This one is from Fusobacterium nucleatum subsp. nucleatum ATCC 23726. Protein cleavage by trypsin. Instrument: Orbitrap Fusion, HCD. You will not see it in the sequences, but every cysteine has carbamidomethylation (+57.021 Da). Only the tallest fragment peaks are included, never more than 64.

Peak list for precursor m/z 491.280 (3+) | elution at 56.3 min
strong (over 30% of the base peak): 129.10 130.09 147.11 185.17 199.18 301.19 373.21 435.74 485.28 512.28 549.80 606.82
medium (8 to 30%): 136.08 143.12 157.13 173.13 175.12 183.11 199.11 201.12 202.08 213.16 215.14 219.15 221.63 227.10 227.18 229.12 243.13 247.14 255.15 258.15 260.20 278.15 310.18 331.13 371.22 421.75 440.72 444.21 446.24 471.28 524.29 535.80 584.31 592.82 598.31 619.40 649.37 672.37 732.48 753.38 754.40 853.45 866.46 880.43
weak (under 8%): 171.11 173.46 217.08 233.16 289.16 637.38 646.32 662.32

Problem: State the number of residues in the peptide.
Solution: It contains 12 residues.

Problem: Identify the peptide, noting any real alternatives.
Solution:
* RREVLSEVENLK 99%

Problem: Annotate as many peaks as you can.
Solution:
129.10 → y(1)-18
130.09 → y(1)-17
147.11 → y(1)
221.63 → b(3)^2
260.20 → y(2)
371.22 → b(6)^2
435.74 → b(7)^2
485.28 → b(8)^2
524.29 → b(4)-17
549.80 → b(9)^2
598.31 → b(10)-17^2
606.82 → b(10)^2
637.38 → b(5)-17
649.37 → y(11)-18^2
853.45 → b(7)-17

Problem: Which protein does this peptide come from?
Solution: Serine--tRNA ligase (serS, Q8RH11), residues 37 to 48.

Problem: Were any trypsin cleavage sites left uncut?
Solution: 2 missed: after R1 and R2.